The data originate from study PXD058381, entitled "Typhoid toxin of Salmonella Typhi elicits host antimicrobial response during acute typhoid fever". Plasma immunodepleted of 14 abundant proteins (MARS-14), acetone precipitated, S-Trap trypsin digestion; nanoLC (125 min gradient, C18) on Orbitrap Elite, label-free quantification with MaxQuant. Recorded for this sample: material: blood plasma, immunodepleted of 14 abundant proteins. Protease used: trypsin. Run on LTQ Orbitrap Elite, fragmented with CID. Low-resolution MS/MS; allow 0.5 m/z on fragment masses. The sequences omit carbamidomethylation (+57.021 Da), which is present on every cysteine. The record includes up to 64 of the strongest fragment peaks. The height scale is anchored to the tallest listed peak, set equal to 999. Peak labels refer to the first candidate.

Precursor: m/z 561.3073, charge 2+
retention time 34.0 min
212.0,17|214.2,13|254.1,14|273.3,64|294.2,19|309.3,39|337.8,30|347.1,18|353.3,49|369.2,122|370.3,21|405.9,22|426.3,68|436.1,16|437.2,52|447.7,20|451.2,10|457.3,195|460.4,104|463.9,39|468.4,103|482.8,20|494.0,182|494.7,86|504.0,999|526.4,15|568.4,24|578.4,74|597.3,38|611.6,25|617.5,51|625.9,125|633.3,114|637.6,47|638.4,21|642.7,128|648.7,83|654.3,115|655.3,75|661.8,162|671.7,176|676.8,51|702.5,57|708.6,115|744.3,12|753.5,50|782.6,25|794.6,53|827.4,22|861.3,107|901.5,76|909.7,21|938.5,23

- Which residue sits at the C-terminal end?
  That is arginine (R).

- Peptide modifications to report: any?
  No.

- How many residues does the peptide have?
  The peptide is 10 residues long.

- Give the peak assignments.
  294.2 (b3-18); 369.2 (y3); 370.3 (y3+i); 405.9 (y7^2); 468.4 (y4 or b4); 494.7 (y9-18^2); 504.0 (y9^2); 597.3 (y5); 654.3 (y6 or b6); 753.5 (b7); 909.7 (y8)

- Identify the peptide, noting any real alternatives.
  DPVRGEVPPR
Reliability: 99%

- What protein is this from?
  Hemopexin (HPX, P02790), residues 210 to 219.

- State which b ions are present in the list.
  b7.